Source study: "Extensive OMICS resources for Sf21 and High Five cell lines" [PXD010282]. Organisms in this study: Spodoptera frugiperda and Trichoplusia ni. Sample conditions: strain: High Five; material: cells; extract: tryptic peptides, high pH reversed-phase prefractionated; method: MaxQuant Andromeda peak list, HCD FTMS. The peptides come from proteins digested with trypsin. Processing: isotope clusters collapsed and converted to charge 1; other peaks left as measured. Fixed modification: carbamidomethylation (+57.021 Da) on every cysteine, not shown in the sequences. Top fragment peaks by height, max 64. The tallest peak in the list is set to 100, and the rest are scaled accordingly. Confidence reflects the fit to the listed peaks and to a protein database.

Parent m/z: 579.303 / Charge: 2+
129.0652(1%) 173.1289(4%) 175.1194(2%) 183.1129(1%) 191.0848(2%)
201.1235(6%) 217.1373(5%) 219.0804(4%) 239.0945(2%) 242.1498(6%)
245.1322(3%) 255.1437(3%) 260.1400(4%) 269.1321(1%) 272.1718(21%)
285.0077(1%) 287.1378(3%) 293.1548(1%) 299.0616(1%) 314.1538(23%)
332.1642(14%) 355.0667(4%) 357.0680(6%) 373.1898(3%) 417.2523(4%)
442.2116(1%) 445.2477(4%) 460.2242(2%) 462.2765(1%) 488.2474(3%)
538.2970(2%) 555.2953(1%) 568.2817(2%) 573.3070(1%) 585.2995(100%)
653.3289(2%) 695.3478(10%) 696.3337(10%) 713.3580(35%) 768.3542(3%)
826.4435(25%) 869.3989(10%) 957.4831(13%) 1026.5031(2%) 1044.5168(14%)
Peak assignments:
175.12 → y1
272.17 → y2
488.25 → y4
585.30 → y5
293.15 → y5++
713.36 → y6
826.44 → y7
957.48 → y8
1044.52 → y9
201.12 → b2
332.16 → b3
445.25 → b4
573.31 → b5
255.14 → y2-NH3
695.35 → y6-H2O
696.33 → y6-NH3
1026.50 → y9-H2O
183.11 → b2-H2O
314.15 → b3-H2O
555.30 → b5-H2O
653.33 → b6-NH3
173.13 → a2
417.25 → a4
191.08 → internal-SM-CO
217.14 → internal-ML-CO
219.08 → internal-SM
242.15 → internal-LQ
245.13 → internal-ML
373.19 → internal-MLQ
460.22 → internal-SMLQ
What it could be:
1) LSMLQPSEPR | confident, 99%
Molecular formula: C49H84N14O16S
Matched intensity: 88%
Cleavages seen: 8 of 9
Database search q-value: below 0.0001
Residues whose order the peaks leave open: S7-E8